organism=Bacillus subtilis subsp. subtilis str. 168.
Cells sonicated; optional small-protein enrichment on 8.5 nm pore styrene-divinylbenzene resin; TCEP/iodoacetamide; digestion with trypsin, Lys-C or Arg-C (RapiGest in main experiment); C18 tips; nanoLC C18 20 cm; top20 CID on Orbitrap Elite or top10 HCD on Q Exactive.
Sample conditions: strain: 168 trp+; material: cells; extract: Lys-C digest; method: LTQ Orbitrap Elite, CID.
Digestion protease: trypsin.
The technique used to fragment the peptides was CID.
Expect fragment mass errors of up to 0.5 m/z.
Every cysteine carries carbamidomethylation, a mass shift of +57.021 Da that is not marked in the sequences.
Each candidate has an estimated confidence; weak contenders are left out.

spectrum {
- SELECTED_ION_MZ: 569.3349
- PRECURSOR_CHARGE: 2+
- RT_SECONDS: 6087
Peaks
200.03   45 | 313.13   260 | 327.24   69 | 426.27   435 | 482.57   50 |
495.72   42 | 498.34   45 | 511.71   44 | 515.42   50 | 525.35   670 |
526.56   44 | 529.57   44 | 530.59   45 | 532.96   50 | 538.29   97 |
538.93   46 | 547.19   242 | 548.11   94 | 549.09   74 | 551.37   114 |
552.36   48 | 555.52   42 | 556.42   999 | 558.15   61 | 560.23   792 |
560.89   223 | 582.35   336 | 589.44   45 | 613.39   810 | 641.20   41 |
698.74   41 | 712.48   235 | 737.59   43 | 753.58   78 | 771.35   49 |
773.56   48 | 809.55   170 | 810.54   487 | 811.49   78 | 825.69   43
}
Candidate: [Carbamyl]-GVLLVGPPGTGK
Certainty: toss-up, 40%
Also possible: -
Neutral mass: 1136.655 Da
Matched peaks: 556.42 [y6+] | 613.39 [y7+] | 712.48 [y8+] | 825.69 [y9+] | 200.03 [b2+] | 313.13 [b3+] | 426.27 [b4+] | 525.35 [b5+] | 582.35 [b6+] | 538.29 [y6-H2O+] | 560.23 [precursor-H2O++]